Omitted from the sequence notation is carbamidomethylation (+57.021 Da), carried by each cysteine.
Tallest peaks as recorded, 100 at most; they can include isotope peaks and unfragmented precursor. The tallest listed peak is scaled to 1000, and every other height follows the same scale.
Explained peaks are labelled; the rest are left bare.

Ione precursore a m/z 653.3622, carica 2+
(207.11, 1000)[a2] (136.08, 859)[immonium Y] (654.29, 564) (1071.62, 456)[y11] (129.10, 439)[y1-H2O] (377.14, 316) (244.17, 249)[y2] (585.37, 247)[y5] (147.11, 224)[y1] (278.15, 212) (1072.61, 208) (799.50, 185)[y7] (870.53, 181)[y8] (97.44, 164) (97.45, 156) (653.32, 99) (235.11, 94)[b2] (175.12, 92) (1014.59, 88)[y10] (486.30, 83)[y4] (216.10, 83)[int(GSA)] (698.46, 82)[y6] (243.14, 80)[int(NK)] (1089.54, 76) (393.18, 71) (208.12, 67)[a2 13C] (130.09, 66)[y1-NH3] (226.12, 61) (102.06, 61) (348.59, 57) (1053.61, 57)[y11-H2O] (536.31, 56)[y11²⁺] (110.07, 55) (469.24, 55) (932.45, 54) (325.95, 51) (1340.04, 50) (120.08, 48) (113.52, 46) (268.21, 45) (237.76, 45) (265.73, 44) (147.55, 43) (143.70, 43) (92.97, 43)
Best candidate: AYGGSATIVNKPK
Reliability: 99%
Other candidates: none close
Modified residues: none | Elemental formula: C58H96N16O18 | Taxon: Mus musculus | Precursor neutral mass: 1304.710 Da | Order not shown by the fragments: A1-Y2, G4-S5, N10-K11

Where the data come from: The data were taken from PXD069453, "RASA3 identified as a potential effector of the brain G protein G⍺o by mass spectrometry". Sample from Mus musculus. Experimental condition: material: whole brain lysate immunoprecipitate; treatment: control IgG IP; extract: gel plug in-gel tryptic digest. Proteins were proteolysed with trypsin. MS/MS on Q Exactive Plus, fragmentation by HCD.